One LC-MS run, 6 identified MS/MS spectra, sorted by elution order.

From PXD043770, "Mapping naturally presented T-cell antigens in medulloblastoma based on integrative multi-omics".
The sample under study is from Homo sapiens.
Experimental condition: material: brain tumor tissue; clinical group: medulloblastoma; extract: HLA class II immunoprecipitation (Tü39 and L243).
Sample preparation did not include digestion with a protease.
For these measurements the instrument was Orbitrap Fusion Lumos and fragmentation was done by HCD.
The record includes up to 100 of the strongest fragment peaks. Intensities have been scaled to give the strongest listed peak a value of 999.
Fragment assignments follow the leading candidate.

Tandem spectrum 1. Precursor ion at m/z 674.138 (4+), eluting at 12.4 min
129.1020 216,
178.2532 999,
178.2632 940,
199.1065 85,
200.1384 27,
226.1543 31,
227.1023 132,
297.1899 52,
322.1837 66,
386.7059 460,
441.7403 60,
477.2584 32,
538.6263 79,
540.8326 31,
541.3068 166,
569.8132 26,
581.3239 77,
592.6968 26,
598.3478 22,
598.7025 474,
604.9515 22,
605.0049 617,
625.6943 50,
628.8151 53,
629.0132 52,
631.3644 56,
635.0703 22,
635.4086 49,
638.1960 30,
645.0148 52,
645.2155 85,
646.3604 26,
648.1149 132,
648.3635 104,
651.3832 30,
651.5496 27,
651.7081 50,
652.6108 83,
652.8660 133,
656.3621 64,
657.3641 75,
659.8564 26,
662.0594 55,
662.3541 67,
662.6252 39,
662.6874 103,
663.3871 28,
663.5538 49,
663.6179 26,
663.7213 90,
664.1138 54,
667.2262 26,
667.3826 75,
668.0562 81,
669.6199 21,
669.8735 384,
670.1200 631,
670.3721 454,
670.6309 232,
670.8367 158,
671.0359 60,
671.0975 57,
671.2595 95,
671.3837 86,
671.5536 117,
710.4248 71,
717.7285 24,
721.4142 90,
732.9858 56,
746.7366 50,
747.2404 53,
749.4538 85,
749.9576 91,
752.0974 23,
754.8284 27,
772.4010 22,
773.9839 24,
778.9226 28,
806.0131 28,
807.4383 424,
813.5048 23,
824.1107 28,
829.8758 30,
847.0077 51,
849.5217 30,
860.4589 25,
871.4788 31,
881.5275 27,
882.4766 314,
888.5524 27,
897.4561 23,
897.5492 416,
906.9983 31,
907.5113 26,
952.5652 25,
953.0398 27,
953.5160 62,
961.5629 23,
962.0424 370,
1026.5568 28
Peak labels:
y5²⁺ 322.1837
y6 772.4010
y6²⁺ 386.7059
y11²⁺ 657.3641
y12²⁺ 721.4142
y13²⁺ 778.9226
y14²⁺ 807.4383
y14³⁺ 538.6263
y15²⁺ 871.4788
y15³⁺ 581.3239
y16²⁺ 906.9983
y16³⁺ 605.0049
y18³⁺ 662.3541
b2 226.1543
b8 881.5275
b9 952.5652
b10²⁺ 540.8326
b18²⁺ 961.5629
y11-H2O²⁺ 648.3635
b18-NH3²⁺ 953.0398
prec-NH3⁴⁺ 669.8735
y18³⁺ M+1 662.6874
prec-NH3⁴⁺ M+1 670.1200
prec-NH3⁴⁺ M+2 670.3721
Peptide matches:
* PKRKAKGDAKGDKAKVKDEPQRRS, 0.90

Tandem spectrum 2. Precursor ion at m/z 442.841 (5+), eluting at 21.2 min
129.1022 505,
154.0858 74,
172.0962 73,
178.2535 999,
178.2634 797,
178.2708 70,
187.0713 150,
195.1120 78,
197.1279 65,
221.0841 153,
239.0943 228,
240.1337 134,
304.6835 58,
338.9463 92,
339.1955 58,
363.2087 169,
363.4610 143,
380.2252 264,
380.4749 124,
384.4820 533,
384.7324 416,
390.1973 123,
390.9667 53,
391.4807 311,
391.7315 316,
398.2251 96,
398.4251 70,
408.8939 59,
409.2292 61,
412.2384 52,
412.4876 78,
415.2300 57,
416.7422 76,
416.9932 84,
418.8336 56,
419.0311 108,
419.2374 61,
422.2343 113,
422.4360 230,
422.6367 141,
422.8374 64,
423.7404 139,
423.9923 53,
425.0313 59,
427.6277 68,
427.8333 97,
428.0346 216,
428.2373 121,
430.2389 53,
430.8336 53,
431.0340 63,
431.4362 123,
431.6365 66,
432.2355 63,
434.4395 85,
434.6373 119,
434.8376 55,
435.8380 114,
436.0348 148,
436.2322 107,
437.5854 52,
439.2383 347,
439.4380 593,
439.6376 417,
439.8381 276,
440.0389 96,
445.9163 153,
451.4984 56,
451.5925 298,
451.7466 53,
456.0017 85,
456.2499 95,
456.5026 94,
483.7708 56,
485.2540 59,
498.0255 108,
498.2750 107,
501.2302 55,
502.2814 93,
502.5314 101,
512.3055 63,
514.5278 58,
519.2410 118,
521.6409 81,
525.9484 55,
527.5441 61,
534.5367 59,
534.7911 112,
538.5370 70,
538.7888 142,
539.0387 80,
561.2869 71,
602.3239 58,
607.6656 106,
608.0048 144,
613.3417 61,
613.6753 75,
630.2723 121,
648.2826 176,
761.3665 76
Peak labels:
y4 390.1973
y5 519.2410
y6 648.2826
y7 761.3665
b9³⁺ 408.8939
b10³⁺ 451.5925
b12³⁺ 521.6409
b14³⁺ 607.6656
y2-H2O 187.0713
y5-H2O 501.2302
y6-H2O 630.2723
prec-H2O⁵⁺ 439.2383
prec-NH3⁵⁺ 439.4380
b9³⁺ M+1 409.2292
prec-NH3⁵⁺ M+1 439.6376
prec-NH3⁵⁺ M+2 439.8381
prec-NH3⁵⁺ M+3 440.0389
b14³⁺ M+1 608.0048
Peptide matches:
* RPPRERRFEKPLEEKGEG, 0.90

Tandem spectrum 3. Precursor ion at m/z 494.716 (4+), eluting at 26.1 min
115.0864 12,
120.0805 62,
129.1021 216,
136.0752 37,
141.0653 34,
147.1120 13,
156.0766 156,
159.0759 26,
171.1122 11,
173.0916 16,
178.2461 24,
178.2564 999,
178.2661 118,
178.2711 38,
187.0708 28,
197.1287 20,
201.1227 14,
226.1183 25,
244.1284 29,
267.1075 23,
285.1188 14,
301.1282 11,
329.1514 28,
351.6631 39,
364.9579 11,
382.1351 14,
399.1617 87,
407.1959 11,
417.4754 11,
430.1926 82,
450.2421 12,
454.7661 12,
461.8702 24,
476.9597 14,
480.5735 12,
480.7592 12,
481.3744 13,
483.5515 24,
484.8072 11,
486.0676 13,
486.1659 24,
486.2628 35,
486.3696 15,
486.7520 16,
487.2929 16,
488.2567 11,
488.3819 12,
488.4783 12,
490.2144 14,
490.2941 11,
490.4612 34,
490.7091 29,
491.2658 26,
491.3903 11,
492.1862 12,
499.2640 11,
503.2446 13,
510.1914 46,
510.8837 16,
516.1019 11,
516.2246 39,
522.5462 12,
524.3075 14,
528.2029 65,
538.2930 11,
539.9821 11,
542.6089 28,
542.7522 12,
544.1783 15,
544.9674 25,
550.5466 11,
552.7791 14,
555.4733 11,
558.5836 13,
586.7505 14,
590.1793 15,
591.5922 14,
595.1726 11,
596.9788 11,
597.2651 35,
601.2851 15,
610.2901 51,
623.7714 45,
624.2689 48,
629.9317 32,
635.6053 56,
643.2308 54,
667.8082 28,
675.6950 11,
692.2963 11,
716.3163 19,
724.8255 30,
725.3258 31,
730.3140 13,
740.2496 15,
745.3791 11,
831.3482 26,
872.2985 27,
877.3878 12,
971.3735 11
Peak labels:
y1 156.0766
y2 285.1188
y3 399.1617
y4 528.2029
y5 643.2308
y7 872.2985
y8 971.3735
y10²⁺ 623.7714
y11²⁺ 692.2963
y11³⁺ 461.8702
y12³⁺ 516.2246
y13²⁺ 831.3482
y14³⁺ 597.2651
y15³⁺ 635.6053
y15⁴⁺ 476.9597
b2 187.0708
b4 430.1926
b6 730.3140
b7 877.3878
b8²⁺ 503.2446
b9²⁺ 552.7791
b10²⁺ 610.2901
b10³⁺ 407.1959
b12²⁺ 724.8255
b12³⁺ 483.5515
y2-H2O 267.1075
y3-NH3 382.1351
y4-H2O 510.1914
y6-NH3 740.2496
b10-H2O²⁺ 601.2851
b12-NH3²⁺ 716.3163
a2 159.0759
prec-H2O⁴⁺ 490.2144
prec-NH3⁴⁺ 490.4612
F immonium 120.0805
Y immonium 136.0752
prec-NH3⁴⁺ M+1 490.7091
y10²⁺ M+1 624.2689
b12²⁺ M+1 725.3258
Peptide matches:
* ADKDYHFKVDNDENEH, 0.99

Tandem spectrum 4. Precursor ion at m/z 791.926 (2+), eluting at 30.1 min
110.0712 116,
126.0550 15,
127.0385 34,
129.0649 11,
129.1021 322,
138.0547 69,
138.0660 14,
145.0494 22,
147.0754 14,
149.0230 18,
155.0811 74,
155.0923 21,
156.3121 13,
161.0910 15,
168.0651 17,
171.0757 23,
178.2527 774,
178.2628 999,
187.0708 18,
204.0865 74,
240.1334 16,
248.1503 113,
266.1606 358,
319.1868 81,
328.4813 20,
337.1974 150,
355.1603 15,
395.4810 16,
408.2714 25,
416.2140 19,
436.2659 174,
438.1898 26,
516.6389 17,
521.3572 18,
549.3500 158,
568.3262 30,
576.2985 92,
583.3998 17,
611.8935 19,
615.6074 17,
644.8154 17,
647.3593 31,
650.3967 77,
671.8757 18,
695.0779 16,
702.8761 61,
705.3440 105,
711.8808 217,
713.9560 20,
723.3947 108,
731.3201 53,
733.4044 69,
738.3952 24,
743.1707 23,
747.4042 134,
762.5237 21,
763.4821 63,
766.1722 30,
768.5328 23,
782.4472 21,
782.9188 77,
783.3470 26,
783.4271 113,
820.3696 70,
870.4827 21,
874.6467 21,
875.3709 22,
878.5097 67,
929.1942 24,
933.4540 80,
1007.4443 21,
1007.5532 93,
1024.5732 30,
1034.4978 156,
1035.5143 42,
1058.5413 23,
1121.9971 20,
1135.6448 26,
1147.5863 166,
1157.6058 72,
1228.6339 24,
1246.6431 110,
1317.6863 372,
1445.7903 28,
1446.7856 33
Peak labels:
y2 161.0910
y6 576.2985
y7 705.3440
y8 820.3696
y9 933.4540
y10 1034.4978
y11 1147.5863
y12 1246.6431
y13 1317.6863
y14 1445.7903
y14²⁺ 723.3947
b2 266.1606
b3 337.1974
b4 436.2659
b5 549.3500
b6 650.3967
b7 763.4821
b8 878.5097
b9 1007.5532
b10 1135.6448
b10²⁺ 568.3262
b12²⁺ 647.3593
b13²⁺ 711.8808
b14²⁺ 747.4042
y12-H2O 1228.6339
b2-H2O 248.1503
b3-H2O 319.1868
b13-H2O²⁺ 702.8761
b14-H2O²⁺ 738.3952
a4 408.2714
a5 521.3572
prec-H2O²⁺ 782.9188
EKGT internal 416.2140
H immonium 110.0712
prec-H2O²⁺ M+1 783.4271
y14 M+1 1446.7856
Peptide matches:
* HKAVLTIDEKGTEAA, 0.99

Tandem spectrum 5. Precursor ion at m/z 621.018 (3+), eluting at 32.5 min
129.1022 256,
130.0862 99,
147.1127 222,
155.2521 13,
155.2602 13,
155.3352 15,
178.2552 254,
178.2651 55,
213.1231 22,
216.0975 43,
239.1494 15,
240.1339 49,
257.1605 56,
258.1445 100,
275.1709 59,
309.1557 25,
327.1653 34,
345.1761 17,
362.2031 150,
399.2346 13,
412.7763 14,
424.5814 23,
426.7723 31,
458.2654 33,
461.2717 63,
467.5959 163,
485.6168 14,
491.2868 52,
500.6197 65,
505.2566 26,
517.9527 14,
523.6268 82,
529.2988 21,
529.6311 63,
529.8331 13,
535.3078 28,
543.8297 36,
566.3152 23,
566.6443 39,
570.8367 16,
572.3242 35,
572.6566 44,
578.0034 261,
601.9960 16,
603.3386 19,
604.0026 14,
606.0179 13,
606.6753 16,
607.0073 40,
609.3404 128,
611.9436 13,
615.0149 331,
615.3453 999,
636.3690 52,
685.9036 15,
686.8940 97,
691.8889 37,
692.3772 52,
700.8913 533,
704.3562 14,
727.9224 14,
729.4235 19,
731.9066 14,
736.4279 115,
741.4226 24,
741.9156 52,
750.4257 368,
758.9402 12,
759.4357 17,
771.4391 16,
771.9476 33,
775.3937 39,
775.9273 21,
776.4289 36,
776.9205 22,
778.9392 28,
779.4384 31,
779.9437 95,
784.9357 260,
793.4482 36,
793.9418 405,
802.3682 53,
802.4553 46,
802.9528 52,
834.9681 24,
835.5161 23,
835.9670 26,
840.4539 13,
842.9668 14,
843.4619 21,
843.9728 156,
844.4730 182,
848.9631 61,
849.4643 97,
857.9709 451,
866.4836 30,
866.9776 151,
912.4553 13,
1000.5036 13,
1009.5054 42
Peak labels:
y1 147.1127
y2 275.1709
y3 362.2031
y4 461.2717
y6 704.3562
y7 775.3937
y8 912.4553
y9 1009.5054
y9²⁺ 505.2566
y13²⁺ 731.9066
y15³⁺ 578.0034
b3 399.2346
b7²⁺ 426.7723
b9²⁺ 543.8297
b11²⁺ 636.3690
b12²⁺ 700.8913
b13²⁺ 750.4257
b14²⁺ 793.9418
b15²⁺ 857.9709
y1-H2O 129.1022
y1-NH3 130.0862
y2-H2O 257.1605
y2-NH3 258.1445
y3-NH3 345.1761
b5-NH3 609.3404
b7-NH3 835.5161
b10-NH3²⁺ 570.8367
b12-H2O²⁺ 691.8889
b12-NH3²⁺ 692.3772
b13-H2O²⁺ 741.4226
b13-NH3²⁺ 741.9156
b14-H2O²⁺ 784.9357
b15-H2O²⁺ 848.9631
b15-NH3²⁺ 849.4643
prec-H2O³⁺ 615.0149
prec-NH3³⁺ 615.3453
SQ internal 216.0975
Peptide matches:
* ELRARLLPHANEVSQK, 0.99

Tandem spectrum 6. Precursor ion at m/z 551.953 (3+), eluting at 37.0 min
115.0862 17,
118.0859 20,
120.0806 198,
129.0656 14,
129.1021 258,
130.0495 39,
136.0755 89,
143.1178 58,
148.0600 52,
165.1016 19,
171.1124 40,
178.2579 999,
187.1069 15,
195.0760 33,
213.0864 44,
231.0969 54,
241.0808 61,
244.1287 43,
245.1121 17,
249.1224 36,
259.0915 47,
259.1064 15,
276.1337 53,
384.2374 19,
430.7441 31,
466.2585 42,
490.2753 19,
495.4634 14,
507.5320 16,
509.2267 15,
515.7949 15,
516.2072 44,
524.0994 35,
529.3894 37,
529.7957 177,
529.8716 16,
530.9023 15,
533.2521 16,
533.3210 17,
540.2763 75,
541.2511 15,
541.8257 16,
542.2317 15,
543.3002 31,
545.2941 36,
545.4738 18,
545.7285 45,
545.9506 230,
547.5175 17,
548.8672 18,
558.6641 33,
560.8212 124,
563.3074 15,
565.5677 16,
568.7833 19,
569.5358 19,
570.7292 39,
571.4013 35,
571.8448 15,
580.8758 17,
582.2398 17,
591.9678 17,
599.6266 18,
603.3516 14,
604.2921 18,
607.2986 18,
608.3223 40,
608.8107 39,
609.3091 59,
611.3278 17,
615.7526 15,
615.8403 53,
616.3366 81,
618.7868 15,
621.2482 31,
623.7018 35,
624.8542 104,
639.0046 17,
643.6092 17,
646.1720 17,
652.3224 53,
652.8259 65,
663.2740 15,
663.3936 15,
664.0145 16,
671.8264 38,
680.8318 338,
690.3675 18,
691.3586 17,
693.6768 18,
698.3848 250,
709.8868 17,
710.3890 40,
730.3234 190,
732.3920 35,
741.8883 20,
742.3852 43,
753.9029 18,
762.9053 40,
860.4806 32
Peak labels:
y1 148.0600
y4 533.2521
y5 604.2921
y6 732.3920
y7 860.4806
y7²⁺ 430.7441
y9²⁺ 560.8212
y10²⁺ 624.8542
y11²⁺ 698.3848
y12²⁺ 762.9053
b2 259.0915
b12²⁺ 753.9029
y1-H2O 130.0495
y10-H2O²⁺ 615.8403
b2-H2O 241.0808
b4-H2O 516.2072
b5-H2O 663.2740
a2 231.0969
prec-H2O³⁺ 545.9506
F immonium 120.0806
Peptide matches:
* EEFQFIKKAKEQE, 0.99